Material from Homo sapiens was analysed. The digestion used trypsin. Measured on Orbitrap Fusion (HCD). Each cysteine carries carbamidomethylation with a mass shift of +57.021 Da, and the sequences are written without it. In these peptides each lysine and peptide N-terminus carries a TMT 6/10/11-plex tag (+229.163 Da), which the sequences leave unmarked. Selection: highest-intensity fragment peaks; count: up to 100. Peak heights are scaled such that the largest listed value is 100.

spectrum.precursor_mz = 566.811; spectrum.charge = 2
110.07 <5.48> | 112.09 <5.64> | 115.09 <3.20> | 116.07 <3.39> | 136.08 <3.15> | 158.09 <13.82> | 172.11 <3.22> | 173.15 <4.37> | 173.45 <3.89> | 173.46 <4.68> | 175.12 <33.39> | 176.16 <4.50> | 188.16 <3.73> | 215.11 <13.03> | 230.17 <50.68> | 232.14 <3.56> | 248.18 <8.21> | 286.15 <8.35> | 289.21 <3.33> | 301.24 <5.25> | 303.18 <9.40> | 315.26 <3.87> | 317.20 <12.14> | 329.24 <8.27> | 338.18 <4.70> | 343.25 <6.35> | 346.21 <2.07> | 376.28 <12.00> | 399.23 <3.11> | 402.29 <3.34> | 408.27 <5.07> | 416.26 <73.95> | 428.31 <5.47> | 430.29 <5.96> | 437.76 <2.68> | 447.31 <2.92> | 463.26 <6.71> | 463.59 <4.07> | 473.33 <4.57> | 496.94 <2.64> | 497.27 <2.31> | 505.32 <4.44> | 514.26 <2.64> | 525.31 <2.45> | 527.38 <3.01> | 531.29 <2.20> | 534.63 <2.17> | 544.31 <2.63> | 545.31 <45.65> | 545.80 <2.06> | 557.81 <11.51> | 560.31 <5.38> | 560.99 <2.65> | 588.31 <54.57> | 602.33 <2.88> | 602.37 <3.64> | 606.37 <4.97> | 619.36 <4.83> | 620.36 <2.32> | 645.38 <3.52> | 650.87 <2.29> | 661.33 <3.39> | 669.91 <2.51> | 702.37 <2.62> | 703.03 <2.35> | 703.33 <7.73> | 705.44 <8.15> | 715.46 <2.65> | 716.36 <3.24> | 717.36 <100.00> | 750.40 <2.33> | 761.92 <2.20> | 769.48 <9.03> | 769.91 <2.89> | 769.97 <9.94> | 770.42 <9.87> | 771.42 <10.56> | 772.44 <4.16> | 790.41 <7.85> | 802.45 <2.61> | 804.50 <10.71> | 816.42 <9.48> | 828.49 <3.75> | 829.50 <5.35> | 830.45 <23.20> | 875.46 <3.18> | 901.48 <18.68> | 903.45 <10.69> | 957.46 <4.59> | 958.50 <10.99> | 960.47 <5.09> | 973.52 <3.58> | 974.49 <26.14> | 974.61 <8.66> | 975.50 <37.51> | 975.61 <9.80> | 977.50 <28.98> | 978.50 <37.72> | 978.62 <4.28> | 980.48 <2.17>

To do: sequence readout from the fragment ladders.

The neutral mass is 1131.607 Da for the 2+ precursor at m/z 566.811.

For the y series, read from the C-terminus and start from water plus a proton (19.018):
y1 175.12: +156.10 = R
y2 232.14: +57.02 = G
y3 303.18: +71.04 = A
y4 416.26: +113.08 = L/I
y5 531.29: +115.03 = D
y6 588.31: +57.02 = G
y7 703.33: +115.02 = D
y8 816.42: +113.09 = L/I
MH+ - last y ion: 316.19 = S with the terminal +229.16

b ions, from the N-terminus, starting at a proton (1.007):
b1 317.20: +316.19 = S with the terminal +229.16
b2 430.29: +113.09 = L/I
b3 545.31: +115.02 = D
b4 602.33: +57.02 = G
b5 717.36: +115.03 = D
b6 830.45: +113.09 = L/I
b7 901.48: +71.03 = A
b8 958.50: +57.02 = G
Last b -> MH+ - H2O (whole peptide): 156.10 = R

SLDGDLAGR matches; calculated mass 1131.609 Da. The masses do not tell L from I, so that choice is not read from the ladders.

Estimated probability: 99%
Explained peaks: 112.09: immonium R-NH3, 158.09: y1-NH3, 175.12: y1, 215.11: y2-NH3, 230.17: cleaved tag, 232.14: y2, 286.15: y3-NH3, 289.21: a1, 303.18: y3, 317.20: b1, 399.23: y4-NH3, 402.29: a2, 416.26: y4, 430.29: b2, 514.26: y5-NH3, 531.29: y5, 545.31: b3, 557.81: prec-H2O^2, 588.31: y6, 602.33: b4, 703.33: y7, 717.36: b5, 802.45: a6, 816.42: y8, 830.45: b6, 901.48: b7, 958.50: b8